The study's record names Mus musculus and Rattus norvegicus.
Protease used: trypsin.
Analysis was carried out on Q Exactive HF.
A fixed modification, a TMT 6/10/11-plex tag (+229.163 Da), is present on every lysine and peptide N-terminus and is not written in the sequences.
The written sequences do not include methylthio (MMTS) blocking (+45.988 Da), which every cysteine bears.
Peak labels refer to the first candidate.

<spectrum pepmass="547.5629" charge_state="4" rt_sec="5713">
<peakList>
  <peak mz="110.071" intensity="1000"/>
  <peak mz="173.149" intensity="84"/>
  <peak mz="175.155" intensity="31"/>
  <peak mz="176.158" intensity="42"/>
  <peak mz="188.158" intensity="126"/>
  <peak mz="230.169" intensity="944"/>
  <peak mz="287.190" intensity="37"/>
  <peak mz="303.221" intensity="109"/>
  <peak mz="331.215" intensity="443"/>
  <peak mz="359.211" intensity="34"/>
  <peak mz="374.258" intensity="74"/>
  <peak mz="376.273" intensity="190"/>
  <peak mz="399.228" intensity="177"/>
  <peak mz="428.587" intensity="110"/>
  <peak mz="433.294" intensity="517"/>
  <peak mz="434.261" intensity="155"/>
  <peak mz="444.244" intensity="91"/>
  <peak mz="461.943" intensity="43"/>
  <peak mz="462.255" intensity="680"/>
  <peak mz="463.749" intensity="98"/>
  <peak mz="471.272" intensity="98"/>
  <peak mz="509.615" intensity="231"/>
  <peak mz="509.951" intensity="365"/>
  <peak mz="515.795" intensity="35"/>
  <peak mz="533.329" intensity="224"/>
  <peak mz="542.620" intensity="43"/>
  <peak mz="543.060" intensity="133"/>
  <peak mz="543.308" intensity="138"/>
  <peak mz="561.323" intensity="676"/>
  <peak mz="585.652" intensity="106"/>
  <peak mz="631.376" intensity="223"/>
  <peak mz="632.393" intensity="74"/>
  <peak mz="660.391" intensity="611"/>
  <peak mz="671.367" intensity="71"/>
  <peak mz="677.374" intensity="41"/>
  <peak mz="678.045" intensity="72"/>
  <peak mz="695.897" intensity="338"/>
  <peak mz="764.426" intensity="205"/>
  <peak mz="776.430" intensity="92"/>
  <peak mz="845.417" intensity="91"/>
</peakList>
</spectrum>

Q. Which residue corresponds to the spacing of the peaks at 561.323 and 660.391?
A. The residue mass of valine (V) is 99.068, which matches the gap of 99.068.

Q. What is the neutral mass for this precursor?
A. The expression (m/z − 1.00728) × 4 evaluates to 2186.222 Da.

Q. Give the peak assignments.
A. {"immonium H": 110.071, "intact tag": 230.169, "a1": 303.221, "b1": 331.215, "y1": 376.273, "b5^2+": 399.228, "b7^3+": 428.587, "y2": 433.294, "a2": 434.261, "b2-18": 444.244, "b2": 462.255, "b6^2+": 463.749, "b8^3+": 471.272, "b9^3+": 509.615, "y9^3+": 509.951, "a3": 533.329, "p-18^4+": 543.060, "p-17^4+": 543.308, "b3": 561.323, "b11^3+": 585.652, "y7^2+": 631.376, "a4": 632.393, "b4": 660.391, "y8^2+": 695.897, "y9^2+": 764.426, "y5": 776.430}

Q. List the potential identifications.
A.
1. TMVVHEKQDDLGK	secure, 99%

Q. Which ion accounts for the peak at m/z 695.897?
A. Peak m/z 695.897 -> y8^2+: the last 8 residues (EKQDDLGK), charge 2+.